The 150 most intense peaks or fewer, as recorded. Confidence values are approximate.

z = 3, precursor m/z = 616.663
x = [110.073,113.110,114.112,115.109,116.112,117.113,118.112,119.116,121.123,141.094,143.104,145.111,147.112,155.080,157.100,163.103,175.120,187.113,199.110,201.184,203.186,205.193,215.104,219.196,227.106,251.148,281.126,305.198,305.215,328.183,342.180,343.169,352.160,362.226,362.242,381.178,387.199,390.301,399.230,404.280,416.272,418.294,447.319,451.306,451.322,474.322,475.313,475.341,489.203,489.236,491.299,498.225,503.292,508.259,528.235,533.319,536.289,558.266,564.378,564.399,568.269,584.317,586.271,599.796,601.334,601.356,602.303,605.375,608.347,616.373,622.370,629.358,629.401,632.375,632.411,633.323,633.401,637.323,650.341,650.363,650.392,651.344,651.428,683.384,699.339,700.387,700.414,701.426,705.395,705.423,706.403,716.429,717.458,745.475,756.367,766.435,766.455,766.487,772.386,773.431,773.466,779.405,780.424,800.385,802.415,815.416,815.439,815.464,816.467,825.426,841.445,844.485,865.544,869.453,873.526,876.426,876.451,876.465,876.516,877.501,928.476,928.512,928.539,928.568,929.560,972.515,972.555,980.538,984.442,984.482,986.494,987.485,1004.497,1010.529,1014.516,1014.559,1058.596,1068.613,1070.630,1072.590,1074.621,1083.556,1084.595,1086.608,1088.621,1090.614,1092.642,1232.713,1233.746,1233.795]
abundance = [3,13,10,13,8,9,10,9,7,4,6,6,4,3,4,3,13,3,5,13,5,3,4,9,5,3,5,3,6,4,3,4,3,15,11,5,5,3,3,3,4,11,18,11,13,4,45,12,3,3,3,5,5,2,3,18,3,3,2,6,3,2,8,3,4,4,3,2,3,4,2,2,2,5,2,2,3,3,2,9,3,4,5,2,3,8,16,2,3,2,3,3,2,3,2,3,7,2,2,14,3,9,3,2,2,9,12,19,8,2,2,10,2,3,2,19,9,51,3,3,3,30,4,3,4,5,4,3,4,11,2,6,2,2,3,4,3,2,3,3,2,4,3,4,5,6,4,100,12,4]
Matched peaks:
175.120 y1 +R
503.292 y5
650.363 y6 +F
779.405 y7 +E
876.451 y8 +P
1004.497 y9 +Q
475.313 b2 +(+304.21)-GI
629.401 b4 +PG
716.429 b5 +S
773.431 b6 +G
844.485 b7 +A
972.555 b8 +Q
399.230 y4-NH3
633.323 y6-NH3
986.494 y9-H2O
987.485 y9-NH3
447.319 a2
305.215 cleaved tag
113.110 reporter ion
114.112 reporter ion
115.109 reporter ion
116.112 reporter ion
117.113 reporter ion
118.112 reporter ion
119.116 reporter ion
What it could be:
- (+304.21)-GIPGSGAQPEFSAGIR (99%)
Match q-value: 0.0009 | Precursor neutral mass: 1846.967 Da

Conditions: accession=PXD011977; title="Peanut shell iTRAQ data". The analysed material came from Arachis hypogaea. The sample: run type: fraction series; material: shell; extract: high-pH reversed-phase peptide fraction; itraq channels: mixed treatment conditions. The protein sample was treated with trypsin for digestion. Instrument of acquisition: TripleTOF 5600.